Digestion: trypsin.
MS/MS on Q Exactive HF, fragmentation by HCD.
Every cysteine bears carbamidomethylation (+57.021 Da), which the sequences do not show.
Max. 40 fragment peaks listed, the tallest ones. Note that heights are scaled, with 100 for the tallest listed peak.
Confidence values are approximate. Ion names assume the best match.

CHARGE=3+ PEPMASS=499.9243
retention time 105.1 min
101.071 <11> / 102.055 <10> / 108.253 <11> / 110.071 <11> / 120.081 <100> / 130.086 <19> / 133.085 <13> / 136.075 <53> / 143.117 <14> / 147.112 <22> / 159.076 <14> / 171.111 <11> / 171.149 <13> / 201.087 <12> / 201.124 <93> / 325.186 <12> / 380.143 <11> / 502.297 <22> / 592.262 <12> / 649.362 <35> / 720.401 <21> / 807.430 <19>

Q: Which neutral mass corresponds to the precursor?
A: Using (m/z − 1.00728) × 3, the mass is 1496.751 Da.

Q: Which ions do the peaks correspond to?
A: {"147.112": "y1", "502.297": "y5", "649.362": "y6", "325.186": "y6++", "720.401": "y7", "807.430": "y8", "171.111": "b2", "592.262": "b5", "130.086": "y1-NH3", "201.124": "y2-NH3", "143.117": "a2", "159.076": "int SA", "201.087": "int AE", "102.055": "immonium E", "120.081": "immonium F", "136.075": "immonium Y"}

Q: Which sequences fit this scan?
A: VAEEYVSAFGNLAK
Confidence: confident

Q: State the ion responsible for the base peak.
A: m/z 120.081 is identified as immonium F, representing the immonium ion of phenylalanine.

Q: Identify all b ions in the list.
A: b2 and b5.

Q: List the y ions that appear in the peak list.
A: y1, y5, y6, y7 and y8.

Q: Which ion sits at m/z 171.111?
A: Assignment for m/z 171.111: b2, i.e. the first 2 residues (VA), charge 1+.